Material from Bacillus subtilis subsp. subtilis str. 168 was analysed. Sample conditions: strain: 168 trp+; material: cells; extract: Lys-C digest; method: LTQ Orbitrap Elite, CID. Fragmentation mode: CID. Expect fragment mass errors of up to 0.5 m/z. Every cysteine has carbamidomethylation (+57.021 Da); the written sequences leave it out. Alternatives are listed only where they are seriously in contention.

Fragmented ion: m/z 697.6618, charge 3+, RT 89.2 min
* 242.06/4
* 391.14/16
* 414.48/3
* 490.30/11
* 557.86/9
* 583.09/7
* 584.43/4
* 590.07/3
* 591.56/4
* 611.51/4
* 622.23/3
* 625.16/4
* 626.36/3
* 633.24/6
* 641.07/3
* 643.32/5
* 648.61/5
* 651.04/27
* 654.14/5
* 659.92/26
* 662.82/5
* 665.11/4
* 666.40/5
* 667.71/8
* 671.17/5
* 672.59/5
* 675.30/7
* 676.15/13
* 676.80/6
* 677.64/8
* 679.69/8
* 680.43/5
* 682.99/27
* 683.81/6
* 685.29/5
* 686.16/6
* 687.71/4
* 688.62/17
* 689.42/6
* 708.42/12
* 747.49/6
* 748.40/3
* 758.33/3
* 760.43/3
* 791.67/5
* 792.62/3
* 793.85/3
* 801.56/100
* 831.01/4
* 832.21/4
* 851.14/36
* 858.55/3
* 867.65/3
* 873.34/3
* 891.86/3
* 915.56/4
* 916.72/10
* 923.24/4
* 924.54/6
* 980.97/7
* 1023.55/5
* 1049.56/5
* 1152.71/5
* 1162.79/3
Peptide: (carb)-SEMVWDGEPVYSRLHRS
Conf.: 90%
Molecular formula: C90H135N27O29S | Protein: Uncharacterized glycosyltransferase YwdF (ywdF, P39614) | Residues: 252-268 | Taxon: Bacillus subtilis | Observed mass: 2089.964 Da | Residues whose order the peaks leave open: G7-E8, P9-H15, R16-S17
Peak identities: {"b_2-H2O": 242.06, "b_3": 391.14, "b_4": 490.30, "y_9++": 557.86, "y_11++": 651.04, "b_11-H2O++": 659.92, "b_5": 676.15, "y_12++": 708.42, "y_13++": 801.56, "y_14++": 851.14, "b_15++": 915.56, "y_15++": 916.72, "y_16++": 980.97}